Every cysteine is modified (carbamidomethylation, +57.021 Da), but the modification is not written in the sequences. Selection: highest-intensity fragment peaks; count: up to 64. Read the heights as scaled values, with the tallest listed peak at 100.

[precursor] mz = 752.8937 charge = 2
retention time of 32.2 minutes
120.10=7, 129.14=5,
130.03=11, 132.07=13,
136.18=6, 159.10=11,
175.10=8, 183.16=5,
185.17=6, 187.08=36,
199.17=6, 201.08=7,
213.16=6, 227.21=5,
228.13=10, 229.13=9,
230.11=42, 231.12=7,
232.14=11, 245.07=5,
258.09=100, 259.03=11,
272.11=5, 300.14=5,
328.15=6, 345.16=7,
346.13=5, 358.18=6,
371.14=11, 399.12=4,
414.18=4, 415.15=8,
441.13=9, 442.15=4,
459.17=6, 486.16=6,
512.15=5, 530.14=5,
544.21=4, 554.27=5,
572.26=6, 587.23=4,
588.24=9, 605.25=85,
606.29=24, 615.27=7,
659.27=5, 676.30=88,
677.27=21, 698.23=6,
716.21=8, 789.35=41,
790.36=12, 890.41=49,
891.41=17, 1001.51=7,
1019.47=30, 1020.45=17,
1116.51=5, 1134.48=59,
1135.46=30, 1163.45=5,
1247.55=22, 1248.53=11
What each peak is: y1 +R 175.10; y2 +G 232.14; y3 +L 345.16; y5 +PY 605.25; y6 +A 676.30; y7 +I 789.35; y8 +T 890.41; y9 +E 1019.47; y10 +D 1134.48; y11 +L 1247.55; b2 +AW 258.09; b3 +L 371.14; b4 +D 486.16; b5 +E 615.27; b6 +T 716.21; y3-NH3 328.15; y5-NH3 588.24; y6-NH3 659.27; y9-H2O 1001.51; y10-H2O 1116.51; b6-H2O 698.23; a2 230.11; imm. W 159.10; y5 isotope 606.29; y6 isotope 677.27; y7 isotope 790.36; y8 isotope 891.41; y9 isotope 1020.45; y10 isotope 1135.46; y11 isotope 1248.53
Peptide call: AWLDETIAPYLGR
Probability: 0.99
Other candidates: none in contention
Molecular formula: C70H105N17O20; Explained intensity: 75%; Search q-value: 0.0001; Taxon: Drosophila melanogaster; Precursor neutral mass: 1503.773 Da; Order not fixed by the main ion series: A1-W2, P9-Y10

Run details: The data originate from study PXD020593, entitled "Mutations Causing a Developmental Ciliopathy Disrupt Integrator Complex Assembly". The study's record names Drosophila melanogaster and Homo sapiens. Sample details: strain: S2. The digesting enzyme was trypsin. The instrument used was Orbitrap Fusion. Fragment tolerance: 0.5 m/z.